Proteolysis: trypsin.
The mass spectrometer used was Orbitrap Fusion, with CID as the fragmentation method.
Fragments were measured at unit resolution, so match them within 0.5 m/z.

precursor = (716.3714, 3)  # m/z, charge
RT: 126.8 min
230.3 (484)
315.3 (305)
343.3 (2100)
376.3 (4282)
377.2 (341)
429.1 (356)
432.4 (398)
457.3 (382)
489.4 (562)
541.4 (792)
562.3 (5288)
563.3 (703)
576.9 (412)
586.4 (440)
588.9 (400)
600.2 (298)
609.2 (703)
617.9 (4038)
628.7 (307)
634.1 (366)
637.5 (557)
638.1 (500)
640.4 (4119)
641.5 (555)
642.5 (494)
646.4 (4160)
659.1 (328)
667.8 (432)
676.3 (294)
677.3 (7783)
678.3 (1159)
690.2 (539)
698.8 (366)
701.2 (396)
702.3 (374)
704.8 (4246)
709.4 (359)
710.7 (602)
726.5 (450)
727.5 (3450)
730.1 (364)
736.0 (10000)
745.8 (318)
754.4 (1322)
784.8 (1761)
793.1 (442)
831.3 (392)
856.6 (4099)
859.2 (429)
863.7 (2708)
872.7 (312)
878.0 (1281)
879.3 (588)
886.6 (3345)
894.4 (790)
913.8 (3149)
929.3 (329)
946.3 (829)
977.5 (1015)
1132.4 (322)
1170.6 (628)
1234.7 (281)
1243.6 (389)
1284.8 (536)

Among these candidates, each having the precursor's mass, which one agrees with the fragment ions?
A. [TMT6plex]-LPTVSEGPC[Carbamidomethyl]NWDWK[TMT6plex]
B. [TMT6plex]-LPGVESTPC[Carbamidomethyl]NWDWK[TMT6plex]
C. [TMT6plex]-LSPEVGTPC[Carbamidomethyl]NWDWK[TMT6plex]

Choice A, [TMT6plex]-LPTVSEGPC[Carbamidomethyl]NWDWK[TMT6plex].

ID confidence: 99%
Labelled peaks: 315.3 (a1), 343.3 (b1), 376.3 (y1), 377.2 (y1 iso1), 432.4 (y4++), 457.3 (b7++), 489.4 (y5++), 541.4 (b3), 562.3 (y2), 563.3 (y2 iso1), 617.9 (y7++), 640.4 (b4), 641.5 (b4 iso1), 646.4 (y8++), 677.3 (y3), 678.3 (y3 iso1), 727.5 (b5), 736.0 (b11++), 754.4 (y10++), 784.8 (b12-H2O++ or b12-NH3++), 856.6 (b6), 863.7 (y4), 886.6 (b13++), 913.8 (b7), 977.5 (y5), 1170.6 (b9), 1234.7 (y7), 1284.8 (b10)